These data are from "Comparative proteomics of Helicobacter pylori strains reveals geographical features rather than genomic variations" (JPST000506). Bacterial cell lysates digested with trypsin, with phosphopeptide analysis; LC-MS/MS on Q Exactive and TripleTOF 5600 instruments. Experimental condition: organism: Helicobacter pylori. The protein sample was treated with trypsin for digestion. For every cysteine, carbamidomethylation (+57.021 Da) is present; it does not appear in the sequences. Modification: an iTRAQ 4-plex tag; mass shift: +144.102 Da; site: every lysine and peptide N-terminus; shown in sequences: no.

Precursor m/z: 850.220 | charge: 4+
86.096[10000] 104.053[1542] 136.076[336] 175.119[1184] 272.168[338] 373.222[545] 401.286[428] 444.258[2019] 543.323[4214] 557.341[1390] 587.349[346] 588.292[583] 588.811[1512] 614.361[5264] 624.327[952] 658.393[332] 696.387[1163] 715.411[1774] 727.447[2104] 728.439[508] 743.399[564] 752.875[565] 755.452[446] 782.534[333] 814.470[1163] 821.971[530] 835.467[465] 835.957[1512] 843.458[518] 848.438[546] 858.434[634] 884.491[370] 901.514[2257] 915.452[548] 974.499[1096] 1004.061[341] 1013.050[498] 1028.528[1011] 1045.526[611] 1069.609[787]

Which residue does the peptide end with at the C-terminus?
Arginine, symbol R.

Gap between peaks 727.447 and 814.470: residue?
Subtraction gives 87.023, which matches the residue mass of serine (S) (87.032).

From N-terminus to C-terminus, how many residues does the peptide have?
Number of residues: 31.

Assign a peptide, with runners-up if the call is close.
1) EVALGEN(deam)GIIEGAKPGTVLIDMSSIAPLASR - 0.98

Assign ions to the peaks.
mz,ion
86.096,imm. L/I
104.053,imm. M
175.119,y1
272.168,y5++
373.222,b2
444.258,b3
543.323,y5
557.341,b4
614.361,b5
715.411,a6
727.447,y7
743.399,b6
814.470,y8
835.957,b14++
858.434,b7
884.491,b15++
901.514,y9
915.452,b8
1004.061,b18-H2O++
1013.050,b18++
1028.528,b9
1069.609,b19++